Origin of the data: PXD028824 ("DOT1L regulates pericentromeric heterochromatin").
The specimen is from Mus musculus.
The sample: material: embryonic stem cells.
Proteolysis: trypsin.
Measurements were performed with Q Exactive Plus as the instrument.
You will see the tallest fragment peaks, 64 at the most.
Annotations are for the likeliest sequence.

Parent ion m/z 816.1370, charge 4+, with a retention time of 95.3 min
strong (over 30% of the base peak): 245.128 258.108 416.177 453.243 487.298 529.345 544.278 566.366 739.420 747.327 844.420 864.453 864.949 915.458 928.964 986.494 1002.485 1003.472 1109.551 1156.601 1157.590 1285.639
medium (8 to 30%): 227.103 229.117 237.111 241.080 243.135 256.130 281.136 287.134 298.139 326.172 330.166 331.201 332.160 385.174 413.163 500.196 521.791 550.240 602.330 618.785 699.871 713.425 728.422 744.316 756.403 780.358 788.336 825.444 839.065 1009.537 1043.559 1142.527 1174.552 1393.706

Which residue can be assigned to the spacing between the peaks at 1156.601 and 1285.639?
With a residue mass of 129.043, glutamate (E) matches the gap of 129.038.

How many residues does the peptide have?
The peptide has 30 residues.

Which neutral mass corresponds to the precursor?
By the relation M = (m/z − 1.00728) × 4, M is 3260.519 Da.

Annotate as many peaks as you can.
y3 +PSK 331.201; y4 +R 487.298; y5 +D 602.330; y7 +NQ 844.420; y8 +A 915.458; y9 +A 986.494; y11 +GL 1156.601; y12 +E 1285.639; y13^2+ +L 699.871; y14^2+ +L 756.403; y16^2+ +TD 864.453; y17^2+ +E 928.964; y18^2+ +M(+15.99) 1002.485; y20^2+ +DV 1109.551; y23^3+ +PAE 839.065; b3 +ASQ 287.134; b4 +E 416.177; b7 +PFS 747.327; internal EP 227.103; internal DL 229.117; internal LE 243.135; internal PF 245.128; internal SPA 256.130; internal QE 258.108; internal PAE 298.139; internal TDL 330.166; internal PFS 332.160; internal PAED 413.163; y16^2+ M+1 864.949

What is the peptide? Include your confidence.
ASQEPFSPAEDVM(+15.99)ETDLLEGLAANQDRPSK [99%]